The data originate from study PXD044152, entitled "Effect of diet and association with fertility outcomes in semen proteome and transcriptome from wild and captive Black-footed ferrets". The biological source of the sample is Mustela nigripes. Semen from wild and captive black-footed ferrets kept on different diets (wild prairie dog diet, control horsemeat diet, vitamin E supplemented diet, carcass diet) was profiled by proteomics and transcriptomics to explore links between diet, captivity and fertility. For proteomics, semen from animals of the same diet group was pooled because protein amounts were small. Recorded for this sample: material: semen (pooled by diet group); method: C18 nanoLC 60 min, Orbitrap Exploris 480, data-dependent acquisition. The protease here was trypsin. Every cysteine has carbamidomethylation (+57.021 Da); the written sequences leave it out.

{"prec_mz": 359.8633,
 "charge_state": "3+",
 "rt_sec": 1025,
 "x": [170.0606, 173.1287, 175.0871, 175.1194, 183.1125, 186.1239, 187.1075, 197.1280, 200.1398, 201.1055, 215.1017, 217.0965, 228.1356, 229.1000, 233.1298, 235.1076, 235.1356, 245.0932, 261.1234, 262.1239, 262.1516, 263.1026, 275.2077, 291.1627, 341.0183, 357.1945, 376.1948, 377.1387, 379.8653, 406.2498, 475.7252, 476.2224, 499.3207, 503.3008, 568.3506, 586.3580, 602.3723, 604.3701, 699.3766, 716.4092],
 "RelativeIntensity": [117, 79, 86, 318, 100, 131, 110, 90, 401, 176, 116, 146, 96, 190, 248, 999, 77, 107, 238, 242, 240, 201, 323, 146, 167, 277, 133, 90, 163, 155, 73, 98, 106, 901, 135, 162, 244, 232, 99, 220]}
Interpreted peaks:
187.1075 → a(2)
215.1017 → b(2)
275.2077 → y(2)
357.1945 → int. PMK
406.2498 → y(3)
476.2224 → b(4)
503.3008 → y(4)
602.3723 → y(5)
699.3766 → y(6)-17
716.4092 → y(6)
Proposed peptide: VDFNVPMKK
Confidence: near certain, 99%
Mods: none; Precursor error: -0.7 ppm; Cleavages seen: 6 of 8; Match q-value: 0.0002; Protein match: Phosphoglycerate kinase (PGK2, M3YCP5); Position in protein: 61-69; Order taken from the database: V1-D2